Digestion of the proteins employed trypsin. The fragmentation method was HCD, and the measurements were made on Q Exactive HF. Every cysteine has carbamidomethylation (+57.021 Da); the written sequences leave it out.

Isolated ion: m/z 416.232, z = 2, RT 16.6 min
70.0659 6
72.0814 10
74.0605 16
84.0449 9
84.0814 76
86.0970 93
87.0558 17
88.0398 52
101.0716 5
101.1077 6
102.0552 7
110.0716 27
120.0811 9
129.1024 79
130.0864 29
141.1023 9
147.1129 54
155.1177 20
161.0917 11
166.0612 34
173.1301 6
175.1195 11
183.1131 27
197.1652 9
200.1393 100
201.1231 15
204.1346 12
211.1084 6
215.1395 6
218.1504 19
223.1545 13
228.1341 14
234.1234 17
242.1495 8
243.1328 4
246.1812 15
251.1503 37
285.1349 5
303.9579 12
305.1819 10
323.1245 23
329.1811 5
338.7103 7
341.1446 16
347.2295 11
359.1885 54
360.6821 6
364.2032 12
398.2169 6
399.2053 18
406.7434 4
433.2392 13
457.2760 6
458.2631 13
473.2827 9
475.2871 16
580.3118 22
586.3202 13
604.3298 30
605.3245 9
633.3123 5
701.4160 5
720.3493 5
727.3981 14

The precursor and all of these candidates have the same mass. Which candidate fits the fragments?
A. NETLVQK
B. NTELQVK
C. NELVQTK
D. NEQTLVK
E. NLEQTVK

(E)

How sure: high, 99%
Annotation:
72.0814,imm. V
74.0605,imm. T
84.0449,imm. E-H2O
84.0814,imm. K-NH3
86.0970,imm. L/I
87.0558,a1
101.0716,imm. Q
101.1077,imm. K
102.0552,imm. E
129.1024,y1-H2O
130.0864,y1-NH3
147.1129,y1
200.1393,a2
211.1084,b2-NH3
228.1341,b2
246.1812,y2
329.1811,a3
347.2295,y3
457.2760,y4-H2O
458.2631,y4-NH3
475.2871,y4
586.3202,y5-H2O
604.3298,y5
Another precursor seems to contribute: IHFGATGK/2 at m/z 415.73, with y2 204.1346, b2 251.1503, y3 305.1819, b3 398.2169, y5 433.2392, y6 580.3118